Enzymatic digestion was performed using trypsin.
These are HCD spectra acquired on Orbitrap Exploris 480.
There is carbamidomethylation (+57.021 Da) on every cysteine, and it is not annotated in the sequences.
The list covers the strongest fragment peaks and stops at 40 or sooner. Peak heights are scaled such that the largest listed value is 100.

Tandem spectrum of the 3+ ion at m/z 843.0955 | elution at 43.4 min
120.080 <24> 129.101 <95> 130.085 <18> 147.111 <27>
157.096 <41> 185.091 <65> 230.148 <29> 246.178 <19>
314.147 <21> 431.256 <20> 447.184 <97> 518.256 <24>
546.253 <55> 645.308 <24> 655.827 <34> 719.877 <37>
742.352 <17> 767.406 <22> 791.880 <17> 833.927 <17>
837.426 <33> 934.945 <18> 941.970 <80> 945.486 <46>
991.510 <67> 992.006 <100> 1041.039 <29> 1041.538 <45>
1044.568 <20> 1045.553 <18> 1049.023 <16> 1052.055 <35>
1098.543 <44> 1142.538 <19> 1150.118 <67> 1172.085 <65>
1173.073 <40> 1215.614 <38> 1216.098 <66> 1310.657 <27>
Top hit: PSFDVVSELDKHEVTNAVENAVK
Posterior probability: 99%
Theoretical neutral mass: 2526.2602 Da
Matched intensity: 81%
Cleavages seen: 15 of 22
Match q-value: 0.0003
Residues whose order the peaks leave open: S7-E8, L9-D10, H12-E13, T15-A17, V18-E19, N20-A21
Ion assignments:
* 147.111 = y1
* 246.178 = y2
* 431.256 = y4
* 945.486 = y9
* 1044.568 = y10
* 1310.657 = y12
* 655.827 = y12(2+)
* 719.877 = y13(2+)
* 833.927 = y15(2+)
* 941.970 = y17(2+)
* 991.510 = y18(2+)
* 1041.039 = y19(2+)
* 1098.543 = y20(2+)
* 1172.085 = y21(2+)
* 1215.614 = y22(2+)
* 185.091 = b2
* 447.184 = b4
* 546.253 = b5
* 645.308 = b6
* 742.352 = b13(2+)
* 791.880 = b14(2+)
* 934.945 = b17(2+)
* 1049.023 = b19(2+)
* 129.101 = y1-H2O
* 130.085 = y1-NH3
* 314.147 = b3-H2O
* 157.096 = a2
* 518.256 = a5
* 837.426 = prec-NH3(3+)
* 120.080 = imm. F
* 992.006 = y18(2+) 13C
* 1041.538 = y19(2+) 13C